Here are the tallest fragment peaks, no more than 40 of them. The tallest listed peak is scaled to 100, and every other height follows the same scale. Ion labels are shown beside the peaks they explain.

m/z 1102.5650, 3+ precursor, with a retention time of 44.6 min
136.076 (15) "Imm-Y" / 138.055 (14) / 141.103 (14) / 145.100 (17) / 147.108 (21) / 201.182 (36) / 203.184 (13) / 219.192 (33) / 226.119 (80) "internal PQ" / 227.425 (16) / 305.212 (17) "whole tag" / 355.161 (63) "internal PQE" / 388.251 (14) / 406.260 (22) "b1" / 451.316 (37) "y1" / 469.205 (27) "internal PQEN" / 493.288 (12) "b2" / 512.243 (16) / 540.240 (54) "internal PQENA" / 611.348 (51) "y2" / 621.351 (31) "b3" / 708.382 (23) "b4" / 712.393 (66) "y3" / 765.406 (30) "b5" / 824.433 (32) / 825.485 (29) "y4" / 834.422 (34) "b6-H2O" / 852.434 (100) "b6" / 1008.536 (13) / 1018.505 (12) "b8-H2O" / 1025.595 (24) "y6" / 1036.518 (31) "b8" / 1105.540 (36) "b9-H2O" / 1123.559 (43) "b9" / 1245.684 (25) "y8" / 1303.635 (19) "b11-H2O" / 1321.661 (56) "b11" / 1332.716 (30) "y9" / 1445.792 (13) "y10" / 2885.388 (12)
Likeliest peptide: (+304.21)-TSQSGSPSSPTPQENAISGYSLLTC(+57.02)K(+304.21) (near certain, 99%)
Modified residues: an iTRAQ 8-plex tag on the N-terminus, carbamidomethylation on C25 and an iTRAQ 8-plex tag on K26 | Monoisotopic mass: 3304.6707 Da | Intensity explained: 80% | Bond coverage: 17 of 25 | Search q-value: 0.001 | Measured neutral mass: 3304.673 Da | Residues whose order the peaks leave open: P7-S8, P10-T11, P12-A16, G19-Y20, S21-L22

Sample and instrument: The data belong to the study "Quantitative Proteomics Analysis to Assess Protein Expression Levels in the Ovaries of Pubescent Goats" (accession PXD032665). The analysed material came from Capra hircus. Conditions of this sample: strain: Anhui white goat; material: ovary; itraq mix: prepubertal and pubertal ovaries. Digestion enzyme: trypsin. The peptides were measured on Q Exactive HF.